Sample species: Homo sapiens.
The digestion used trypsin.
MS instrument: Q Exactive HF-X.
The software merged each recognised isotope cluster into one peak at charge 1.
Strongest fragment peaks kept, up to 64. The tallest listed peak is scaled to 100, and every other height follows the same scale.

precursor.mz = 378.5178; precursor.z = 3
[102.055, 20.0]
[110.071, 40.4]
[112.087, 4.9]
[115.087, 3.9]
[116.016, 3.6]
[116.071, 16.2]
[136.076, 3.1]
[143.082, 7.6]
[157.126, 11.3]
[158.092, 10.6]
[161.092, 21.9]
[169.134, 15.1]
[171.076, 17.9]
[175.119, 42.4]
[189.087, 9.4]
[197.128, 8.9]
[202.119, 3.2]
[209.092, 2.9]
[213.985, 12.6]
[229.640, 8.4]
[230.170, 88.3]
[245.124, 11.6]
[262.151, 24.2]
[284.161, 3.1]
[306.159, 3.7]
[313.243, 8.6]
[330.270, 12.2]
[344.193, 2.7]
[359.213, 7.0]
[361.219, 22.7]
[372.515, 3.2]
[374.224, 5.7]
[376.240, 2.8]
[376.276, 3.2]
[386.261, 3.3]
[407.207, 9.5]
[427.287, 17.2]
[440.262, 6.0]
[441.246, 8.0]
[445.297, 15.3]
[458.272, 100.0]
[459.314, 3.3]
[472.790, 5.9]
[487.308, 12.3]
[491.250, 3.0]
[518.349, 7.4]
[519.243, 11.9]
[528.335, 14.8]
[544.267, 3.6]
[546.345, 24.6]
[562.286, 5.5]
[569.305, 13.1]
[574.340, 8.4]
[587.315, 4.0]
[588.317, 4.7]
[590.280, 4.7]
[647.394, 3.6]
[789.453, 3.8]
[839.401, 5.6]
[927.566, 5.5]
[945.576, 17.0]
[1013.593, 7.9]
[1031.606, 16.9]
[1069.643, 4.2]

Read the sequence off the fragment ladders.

Neutral precursor mass: 1132.532 Da, from m/z 378.5178 at charge 3+.

The y ladder begins at 19.018 (water plus a proton) and is read from the C-terminus:
y1 175.119: +156.101 = R
y2 306.159: +131.040 = M
y3 407.207: +101.048 = T
y4 544.267: +137.060 = H
Whole peptide (MH+) minus the last y ion: 589.27 = unidentified residues

b-ion series, N-terminus onward, starting at 1.007 (a proton):
b1 359.213: +358.206 = E with the terminal +229.16
b2 519.243: +160.030 = C(+57.02)
b3 590.280: +71.037 = A

The matching sequence is [TMT6plex]-EC[Carbamidomethyl]AHTMR, which has a calculated mass of 1132.532 Da.

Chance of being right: 98%
Matched peaks:
102.055: imm. E
110.071: imm. H
112.087: imm. R-NH3
158.092: y1-NH3
175.119: y1
230.170: whole tag
306.159: y2
359.213: b1
372.515: prec-H2O^3
407.207: y3
491.250: a2
519.243: b2
544.267: y4
562.286: a3
590.280: b3